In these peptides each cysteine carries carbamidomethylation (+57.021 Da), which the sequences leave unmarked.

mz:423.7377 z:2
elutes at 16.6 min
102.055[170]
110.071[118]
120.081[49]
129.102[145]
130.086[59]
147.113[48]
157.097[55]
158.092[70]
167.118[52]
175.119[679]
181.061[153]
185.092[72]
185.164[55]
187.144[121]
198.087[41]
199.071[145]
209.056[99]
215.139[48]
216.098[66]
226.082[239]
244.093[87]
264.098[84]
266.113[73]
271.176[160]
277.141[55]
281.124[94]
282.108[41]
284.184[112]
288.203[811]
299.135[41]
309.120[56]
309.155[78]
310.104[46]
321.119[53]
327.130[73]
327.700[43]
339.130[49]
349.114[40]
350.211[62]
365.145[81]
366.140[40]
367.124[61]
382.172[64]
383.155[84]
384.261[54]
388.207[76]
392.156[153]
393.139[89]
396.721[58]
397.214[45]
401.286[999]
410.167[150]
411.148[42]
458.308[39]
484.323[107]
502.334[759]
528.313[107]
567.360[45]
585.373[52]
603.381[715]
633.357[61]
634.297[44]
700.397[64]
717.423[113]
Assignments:
m/z 175.12: y1 +R
m/z 288.20: y2 +L
m/z 401.29: y3 +L
m/z 502.33: y4 +T
m/z 603.38: y5 +T
m/z 717.42: y6 +N
m/z 244.09: b2 +EN
m/z 158.09: y1-NH3
m/z 271.18: y2-NH3
m/z 384.26: y3-NH3
m/z 484.32: y4-H2O
m/z 585.37: y5-H2O
m/z 700.40: y6-NH3
m/z 350.21: y6-H2O++
m/z 226.08: b2-H2O
m/z 327.13: b3-H2O
m/z 102.06: a1
m/z 216.10: a2
m/z 187.14: int. TL-CO
m/z 215.14: int. TL
Match: ENTTLLR
Confidence: near certain
Other contenders: none close
Modified residues: none | Calculated mass: 845.4607 Da | Error: +0.2 ppm | Bond coverage: 6 of 6 | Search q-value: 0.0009 | Protein: Leiomodin-2 (LMOD2, Q6P5Q4)

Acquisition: The sample was prepared from Homo sapiens. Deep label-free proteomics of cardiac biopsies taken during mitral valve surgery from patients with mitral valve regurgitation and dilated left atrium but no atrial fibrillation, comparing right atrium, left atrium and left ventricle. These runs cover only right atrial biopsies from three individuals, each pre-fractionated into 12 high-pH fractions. Conditions of this sample: material: right atrium biopsy; clinical group: mitral valve regurgitation; fraction: 5. Proteolytic enzyme: trypsin. MS2 spectra: HCD, acquired on Q Exactive.